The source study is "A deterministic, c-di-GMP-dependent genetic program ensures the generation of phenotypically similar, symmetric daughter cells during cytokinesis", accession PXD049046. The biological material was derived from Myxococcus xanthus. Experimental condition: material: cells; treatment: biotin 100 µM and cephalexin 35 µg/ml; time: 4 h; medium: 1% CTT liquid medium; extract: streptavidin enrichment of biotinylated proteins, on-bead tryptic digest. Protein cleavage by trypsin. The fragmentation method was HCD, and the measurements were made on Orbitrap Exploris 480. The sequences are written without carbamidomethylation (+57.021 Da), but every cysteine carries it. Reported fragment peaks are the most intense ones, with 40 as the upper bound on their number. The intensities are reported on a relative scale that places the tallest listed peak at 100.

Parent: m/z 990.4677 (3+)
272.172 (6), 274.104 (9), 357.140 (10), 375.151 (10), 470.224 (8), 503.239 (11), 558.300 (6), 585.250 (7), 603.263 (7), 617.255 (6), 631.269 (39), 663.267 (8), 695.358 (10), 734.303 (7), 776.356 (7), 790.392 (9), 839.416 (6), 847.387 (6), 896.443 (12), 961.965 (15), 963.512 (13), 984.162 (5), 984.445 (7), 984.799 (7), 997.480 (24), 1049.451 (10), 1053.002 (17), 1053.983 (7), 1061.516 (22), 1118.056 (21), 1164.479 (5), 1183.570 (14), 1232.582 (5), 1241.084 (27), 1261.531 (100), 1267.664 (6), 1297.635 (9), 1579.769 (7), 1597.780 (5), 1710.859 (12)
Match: SGETLDMLQAMNTGHDGSLTTLHANTPR with an M+1 precursor
Reliability: 90%
Modified residues: none; Monoisotopic mass: 2967.3815 Da; Neutral mass: 2968.381 Da (M+1 peak); Stretches of unproven order: S1-E3, T13-L22, A24-T26, P27-R28
Explained peaks:
272.172	y2
558.300	y5
695.358	y6
839.416	y16++
896.443	y17++
961.965	y18++
997.480	y19++
1061.516	y20++
1118.056	y21++
1183.570	y22++
1241.084	y23++
1297.635	y24++
274.104	b3
375.151	b4
603.263	b6
734.303	b7
847.387	b8
1053.002	y20-NH3++
357.140	b4-H2O
470.224	b5-H2O
585.250	b6-H2O
Probable co-eluting peptide: SKIYAELSAPESGYTIPDGSELCPACR, charge 3, m/z 991.13; its peaks: y4 503.239, y5 663.267, y6 776.356, b9 963.512, y9 1049.451, y10 1164.479, y11 1261.531, b15 1597.780, b16 1710.859